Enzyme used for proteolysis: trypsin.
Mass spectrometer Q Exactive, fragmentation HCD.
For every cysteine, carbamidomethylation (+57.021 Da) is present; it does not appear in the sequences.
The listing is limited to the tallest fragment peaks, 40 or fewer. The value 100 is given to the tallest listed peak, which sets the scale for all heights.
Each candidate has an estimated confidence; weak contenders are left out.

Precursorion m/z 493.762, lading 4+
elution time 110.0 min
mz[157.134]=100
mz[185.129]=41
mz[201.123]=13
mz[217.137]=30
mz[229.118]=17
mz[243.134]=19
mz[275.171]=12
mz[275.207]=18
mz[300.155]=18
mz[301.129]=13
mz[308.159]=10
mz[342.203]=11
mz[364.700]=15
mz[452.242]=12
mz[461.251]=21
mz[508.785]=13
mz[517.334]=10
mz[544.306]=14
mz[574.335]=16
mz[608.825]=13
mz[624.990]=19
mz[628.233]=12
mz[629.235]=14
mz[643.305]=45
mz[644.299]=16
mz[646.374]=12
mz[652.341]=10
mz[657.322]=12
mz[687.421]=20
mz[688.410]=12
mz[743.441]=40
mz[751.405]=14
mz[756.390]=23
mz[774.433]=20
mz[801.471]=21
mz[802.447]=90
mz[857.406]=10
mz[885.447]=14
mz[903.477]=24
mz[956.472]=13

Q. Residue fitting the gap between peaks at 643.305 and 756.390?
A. Measured gap 113.085 versus residue mass 113.084: a match to leucine or isoleucine (L/I).

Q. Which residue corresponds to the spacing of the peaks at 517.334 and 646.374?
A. Observed difference: 129.040. Matching residue: glutamate (E). Residue mass: 129.043.

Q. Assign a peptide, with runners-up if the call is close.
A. VEREELEALEQELEKK
Chance of being right: 0.99

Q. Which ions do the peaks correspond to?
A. 201.123 a(2) | 229.118 b(2) | 275.207 y(2) | 452.242 y(7)^2 | 508.785 y(8)^2 | 517.334 y(4) | 544.306 y(9)^2 | 608.825 y(10)^2 | 624.990 y(15)^3 | 643.305 b(5) | 646.374 y(5) | 756.390 b(6) | 774.433 y(6) | 903.477 y(7) | 956.472 b(8)
Likely co-fragmented peptide: ALDLLWQK (2+, m/z 493.79): 185.129 b(2) | 275.171 y(2) | 300.155 b(3) | 461.251 y(3) | 574.335 y(4) | 687.421 y(5) | 802.447 y(6)